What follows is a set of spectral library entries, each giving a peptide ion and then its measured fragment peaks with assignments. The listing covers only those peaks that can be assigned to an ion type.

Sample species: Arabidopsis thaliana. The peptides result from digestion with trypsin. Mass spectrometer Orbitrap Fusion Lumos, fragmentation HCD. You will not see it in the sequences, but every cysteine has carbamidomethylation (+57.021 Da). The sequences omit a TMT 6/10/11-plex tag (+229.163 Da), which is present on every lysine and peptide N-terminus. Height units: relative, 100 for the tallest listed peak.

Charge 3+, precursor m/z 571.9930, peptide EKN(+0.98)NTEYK
mz 230.170 abund 85.8 (cleaved tag);
mz 359.213 abund 15.4 (b1);
mz 376.275 abund 34.7 (y1);
mz 416.251 abund 100.0 (b3++);
mz 523.800 abund 14.7 (b5++);
mz 539.337 abund 34.8 (y2);
mz 565.983 abund 22.4 (prec-H2O+++);
mz 566.315 abund 32.6 (prec-NH3+++);
mz 588.318 abund 42.0 (b6++);
mz 668.380 abund 20.8 (y3);
mz 678.384 abund 11.9 (y7++);
mz 769.425 abund 12.7 (y4);
mz 883.467 abund 35.6 (y5)
Reliability: 99%